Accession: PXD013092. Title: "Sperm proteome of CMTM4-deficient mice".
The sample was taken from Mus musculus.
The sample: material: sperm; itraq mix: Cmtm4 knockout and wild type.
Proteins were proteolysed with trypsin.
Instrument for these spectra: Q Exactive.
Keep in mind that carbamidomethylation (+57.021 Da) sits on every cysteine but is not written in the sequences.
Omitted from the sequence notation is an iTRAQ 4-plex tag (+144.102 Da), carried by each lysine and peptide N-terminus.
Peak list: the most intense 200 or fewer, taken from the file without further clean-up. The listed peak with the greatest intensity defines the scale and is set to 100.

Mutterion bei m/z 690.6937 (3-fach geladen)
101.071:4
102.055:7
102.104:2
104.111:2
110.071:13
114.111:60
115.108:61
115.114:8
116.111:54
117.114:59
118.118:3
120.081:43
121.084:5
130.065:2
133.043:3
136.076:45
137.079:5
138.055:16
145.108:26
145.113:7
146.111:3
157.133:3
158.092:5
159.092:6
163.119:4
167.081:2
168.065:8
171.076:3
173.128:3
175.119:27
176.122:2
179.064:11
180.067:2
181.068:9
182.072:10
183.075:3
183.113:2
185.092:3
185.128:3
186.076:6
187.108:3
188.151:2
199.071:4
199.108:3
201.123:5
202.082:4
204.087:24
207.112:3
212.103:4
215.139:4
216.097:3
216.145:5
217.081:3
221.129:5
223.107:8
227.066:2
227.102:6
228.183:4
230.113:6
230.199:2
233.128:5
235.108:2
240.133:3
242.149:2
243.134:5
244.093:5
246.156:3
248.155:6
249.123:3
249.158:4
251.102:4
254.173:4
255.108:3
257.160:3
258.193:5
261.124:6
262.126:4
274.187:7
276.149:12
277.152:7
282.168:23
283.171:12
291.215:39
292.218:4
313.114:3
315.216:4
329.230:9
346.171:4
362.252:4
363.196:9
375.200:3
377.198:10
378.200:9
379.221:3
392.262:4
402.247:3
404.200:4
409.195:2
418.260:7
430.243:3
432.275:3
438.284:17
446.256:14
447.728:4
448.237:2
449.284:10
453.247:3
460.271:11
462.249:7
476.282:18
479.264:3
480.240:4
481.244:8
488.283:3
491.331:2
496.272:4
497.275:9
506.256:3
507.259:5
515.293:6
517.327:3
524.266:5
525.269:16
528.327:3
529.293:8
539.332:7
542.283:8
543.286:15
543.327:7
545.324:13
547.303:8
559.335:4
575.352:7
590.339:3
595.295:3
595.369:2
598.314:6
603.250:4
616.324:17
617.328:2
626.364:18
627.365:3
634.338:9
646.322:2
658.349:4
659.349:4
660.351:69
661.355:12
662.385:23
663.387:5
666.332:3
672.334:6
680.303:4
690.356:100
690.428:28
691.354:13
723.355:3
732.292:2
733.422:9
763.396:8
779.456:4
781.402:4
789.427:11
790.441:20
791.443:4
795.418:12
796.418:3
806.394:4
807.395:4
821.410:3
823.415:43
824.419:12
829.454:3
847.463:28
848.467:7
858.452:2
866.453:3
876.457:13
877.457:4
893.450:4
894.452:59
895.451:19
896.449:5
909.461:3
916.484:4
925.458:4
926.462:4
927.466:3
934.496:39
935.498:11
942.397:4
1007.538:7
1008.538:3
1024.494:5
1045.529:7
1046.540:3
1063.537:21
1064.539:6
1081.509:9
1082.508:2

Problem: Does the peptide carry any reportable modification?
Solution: No, nothing to report.

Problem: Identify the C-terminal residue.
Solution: Residue: arginine (R).

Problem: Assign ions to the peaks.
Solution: y1 +R = 175.119, y3 +ST = 363.196, y4 +I = 476.282, y5 +V = 575.352, y6 +S = 662.385, y7 +A = 733.422, y8 +G = 790.441, y9 +G = 847.463, y10 +S = 934.496, y11 +E = 1063.537, b1 +I = 258.193, b2 +G = 315.216, b3 +M = 446.256, b4 +V = 545.324, b5 +D = 660.351, b6 +Y = 823.415, b7 +A = 894.452, b8 +L = 1007.538, y1-NH3 = 158.092, y3-NH3 = 346.171, y9-H2O = 829.454, y10-H2O = 916.484, y11-H2O = 1045.529, a1 = 230.199, a3 = 418.260, a4 = 517.327, a6 = 795.418, a7 = 866.453, int(AL-CO) = 157.133, int(IS-CO) = 173.128, int(IS-H2O) = 183.113, int(AL) = 185.128, int(SV) = 187.108, int(ES-H2O) = 199.071, int(IS) = 201.123, int(SGG) = 202.082, int(YA-CO) = 207.112, int(LE-CO) = 215.139, int(GAS) = 216.097, int(ES) = 217.081, int(YA) = 235.108, int(LE) = 243.134, immonium E = 102.055, immonium Y = 136.076, cleaved tag = 145.108, reporter ion = 114.111, reporter ion = 115.108, reporter ion = 115.114, reporter ion = 116.111, reporter ion = 117.114, reporter ion 13C = 118.118, immonium Y 13C = 137.079, cleaved tag 13C = 146.111, y1 13C = 176.122, b5 13C = 661.355, y6 13C = 663.387, y8 13C = 791.443, a6 13C = 796.418, b6 13C = 824.419, y9 13C = 848.467, b7 13C = 895.451, b7 13C2 = 896.449, y10 13C = 935.498, b8 13C = 1008.538, y11-H2O 13C = 1046.540, y11 13C = 1064.539

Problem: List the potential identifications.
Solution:
- IGMVDYALESGGASVISTR: almost certain, 99%

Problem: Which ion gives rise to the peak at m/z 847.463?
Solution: m/z 847.463 represents y9, namely the last 9 residues (GGASVISTR), charge 1+.

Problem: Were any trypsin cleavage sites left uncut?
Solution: None.

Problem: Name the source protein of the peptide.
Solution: SUN domain-containing protein 2 (Sun2, Q8BJS4), residues 558 to 576; number of other genes with the same peptide: 1.

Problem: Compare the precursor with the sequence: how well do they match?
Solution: That is an error of +0.4 ppm, since the calculated m/z is 690.6934.